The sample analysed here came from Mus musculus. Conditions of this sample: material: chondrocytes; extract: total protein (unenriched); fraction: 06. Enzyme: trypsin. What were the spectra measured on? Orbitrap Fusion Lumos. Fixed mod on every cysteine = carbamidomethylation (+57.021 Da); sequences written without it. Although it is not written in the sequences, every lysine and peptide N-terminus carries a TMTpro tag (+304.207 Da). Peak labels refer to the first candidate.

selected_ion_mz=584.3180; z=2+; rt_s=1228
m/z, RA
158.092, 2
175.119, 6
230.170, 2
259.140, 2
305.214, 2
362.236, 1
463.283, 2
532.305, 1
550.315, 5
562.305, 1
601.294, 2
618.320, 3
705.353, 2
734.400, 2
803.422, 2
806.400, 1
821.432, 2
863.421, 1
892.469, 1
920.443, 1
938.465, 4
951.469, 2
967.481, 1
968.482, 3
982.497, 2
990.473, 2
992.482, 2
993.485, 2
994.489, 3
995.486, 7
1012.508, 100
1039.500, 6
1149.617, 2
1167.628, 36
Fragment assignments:
| m/z | ion |
|---|---|
| 175.119 | y1 +R |
| 618.320 | y6 |
| 705.353 | y7 +S |
| 806.400 | y8 +T |
| 362.236 | b1 +G |
| 463.283 | b2 +T |
| 550.315 | b3 +S |
| 734.400 | b5 +PS |
| 821.432 | b6 +S |
| 892.469 | b7 +A |
| 158.092 | y1-NH3 |
| 259.140 | y2-NH3 |
| 601.294 | y6-NH3 |
| 532.305 | b3-H2O |
| 803.422 | b6-H2O |
| 1167.628 | p |
| 305.214 | cleaved tag |
Putative IDs:
1. GTSPSSATR	99%
Precursor mass error: -0.1 ppm
Bond coverage: 7 of 8
Order not fixed by the main ion series: P4-S5